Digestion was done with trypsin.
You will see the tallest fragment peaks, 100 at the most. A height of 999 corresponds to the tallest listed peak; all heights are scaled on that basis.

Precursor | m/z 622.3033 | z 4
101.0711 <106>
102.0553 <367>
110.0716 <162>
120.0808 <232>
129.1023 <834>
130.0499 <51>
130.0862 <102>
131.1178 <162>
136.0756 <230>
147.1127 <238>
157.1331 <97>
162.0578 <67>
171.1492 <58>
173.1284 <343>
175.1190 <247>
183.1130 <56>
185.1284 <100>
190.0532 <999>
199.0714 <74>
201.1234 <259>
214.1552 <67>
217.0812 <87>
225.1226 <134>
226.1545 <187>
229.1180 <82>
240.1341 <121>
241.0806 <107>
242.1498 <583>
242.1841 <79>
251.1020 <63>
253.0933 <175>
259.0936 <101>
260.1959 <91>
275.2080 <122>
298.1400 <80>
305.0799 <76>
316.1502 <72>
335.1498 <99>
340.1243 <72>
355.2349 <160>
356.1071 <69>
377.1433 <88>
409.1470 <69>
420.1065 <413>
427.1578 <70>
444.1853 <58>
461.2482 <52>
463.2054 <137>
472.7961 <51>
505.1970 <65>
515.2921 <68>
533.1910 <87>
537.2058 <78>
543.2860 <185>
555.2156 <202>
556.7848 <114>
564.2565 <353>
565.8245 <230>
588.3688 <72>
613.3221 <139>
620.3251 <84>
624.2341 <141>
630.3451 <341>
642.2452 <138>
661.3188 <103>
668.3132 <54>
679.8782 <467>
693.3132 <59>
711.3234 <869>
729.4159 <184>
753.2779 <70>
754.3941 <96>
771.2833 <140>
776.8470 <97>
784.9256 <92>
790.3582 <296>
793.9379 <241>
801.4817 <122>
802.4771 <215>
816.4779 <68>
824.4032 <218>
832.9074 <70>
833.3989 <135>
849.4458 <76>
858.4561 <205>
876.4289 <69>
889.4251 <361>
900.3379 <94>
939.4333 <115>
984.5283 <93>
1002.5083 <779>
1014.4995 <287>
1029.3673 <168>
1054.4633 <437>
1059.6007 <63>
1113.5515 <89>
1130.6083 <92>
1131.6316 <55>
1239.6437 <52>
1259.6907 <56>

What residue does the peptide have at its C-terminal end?
Lysine (K).

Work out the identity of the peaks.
{"147.1127": "y1", "275.2080": "y2", "588.3688": "y5", "816.4779": "y7", "472.7961": "y8++", "565.8245": "y10++", "1259.6907": "y11", "630.3451": "y11++", "679.8782": "y12++", "729.4159": "y13++", "793.9379": "y14++", "858.4561": "y15++", "253.0933": "b2", "340.1243": "b3", "427.1578": "b4", "555.2156": "b5", "642.2452": "b6", "771.2833": "b7", "900.3379": "b8", "1029.3673": "b9", "129.1023": "y1-H2O", "130.0862": "y1-NH3", "784.9256": "y14-H2O++", "849.4458": "y15-H2O++", "409.1470": "b4-H2O", "537.2058": "b5-H2O", "624.2341": "b6-H2O", "753.2779": "b7-H2O", "377.1433": "b7-H2O++", "101.0711": "imm Q", "102.0553": "imm E", "110.0716": "imm H"}

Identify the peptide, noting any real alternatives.
DHSSQSEEEVVEGEKEVEALKK
Confidence: 0.99
Likely interfering peptide: LSDYFPKPYPNPEAAR, 3+, precursor 622.31. Ions: y1 175.1190, b2 201.1234, b3 316.1502, y5 543.2860, y9 1014.4995, y11 1239.6437